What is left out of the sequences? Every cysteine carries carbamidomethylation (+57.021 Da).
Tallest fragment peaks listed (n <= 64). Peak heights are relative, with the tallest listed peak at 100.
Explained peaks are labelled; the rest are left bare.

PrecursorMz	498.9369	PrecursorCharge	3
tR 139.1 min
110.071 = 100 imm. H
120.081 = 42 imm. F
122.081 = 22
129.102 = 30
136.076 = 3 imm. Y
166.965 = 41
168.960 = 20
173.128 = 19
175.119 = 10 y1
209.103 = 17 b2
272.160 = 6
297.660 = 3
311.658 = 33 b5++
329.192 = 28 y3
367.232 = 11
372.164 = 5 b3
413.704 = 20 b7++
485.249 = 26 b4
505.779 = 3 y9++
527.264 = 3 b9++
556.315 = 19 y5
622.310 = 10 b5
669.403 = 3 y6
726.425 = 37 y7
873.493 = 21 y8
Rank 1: HAYLHFGLNIPGR
Confidence: 0.50
Competing matches: HAYLHFGLNLPGR (confidence 0.50)
The I/L forms fit the peaks equally well.
Precursor neutral mass: 1493.789 Da

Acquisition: Sampled organism(s): Pseudomonas putida KT2440. Conditions of this sample: strain: PaW85 (KT2440 isogenic); material: whole cells; genotype: rluA deletion; medium: M9 glucose + casamino acids; time: mid-log phase. Digestion: trypsin. MS instrument: LTQ Orbitrap XL.